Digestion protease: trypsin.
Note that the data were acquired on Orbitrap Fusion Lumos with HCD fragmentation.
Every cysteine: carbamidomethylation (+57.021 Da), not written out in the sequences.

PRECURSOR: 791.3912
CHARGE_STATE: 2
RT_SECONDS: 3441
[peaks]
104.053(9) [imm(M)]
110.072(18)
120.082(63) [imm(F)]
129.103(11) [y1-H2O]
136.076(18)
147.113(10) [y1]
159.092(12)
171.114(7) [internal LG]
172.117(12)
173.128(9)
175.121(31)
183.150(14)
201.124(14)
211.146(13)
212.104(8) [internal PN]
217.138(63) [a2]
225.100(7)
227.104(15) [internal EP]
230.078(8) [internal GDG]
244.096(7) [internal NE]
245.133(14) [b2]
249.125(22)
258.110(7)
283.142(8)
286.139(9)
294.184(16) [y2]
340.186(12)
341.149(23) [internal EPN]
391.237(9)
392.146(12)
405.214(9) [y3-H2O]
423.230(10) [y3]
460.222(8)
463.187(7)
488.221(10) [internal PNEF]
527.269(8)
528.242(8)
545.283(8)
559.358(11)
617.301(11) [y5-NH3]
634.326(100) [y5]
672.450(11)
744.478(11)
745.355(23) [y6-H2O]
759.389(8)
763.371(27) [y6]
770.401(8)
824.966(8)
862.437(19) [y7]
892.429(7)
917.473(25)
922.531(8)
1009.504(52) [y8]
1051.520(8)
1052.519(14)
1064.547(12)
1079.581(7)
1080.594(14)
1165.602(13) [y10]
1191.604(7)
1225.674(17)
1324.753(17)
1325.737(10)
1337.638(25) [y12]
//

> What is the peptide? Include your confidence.
MLGDGVFVEPNEFK
Chance of being right: 0.99

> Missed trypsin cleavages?
No missed sites.

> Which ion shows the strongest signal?
m/z 634.326 is y5: the last 5 residues (PNEFK), charge 1+.

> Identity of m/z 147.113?
The annotation at m/z 147.113 is y1, which stands for the last residue (K), charge 1+.

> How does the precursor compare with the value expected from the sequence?
The computed m/z is 791.3845; the error is therefore +8.4 ppm.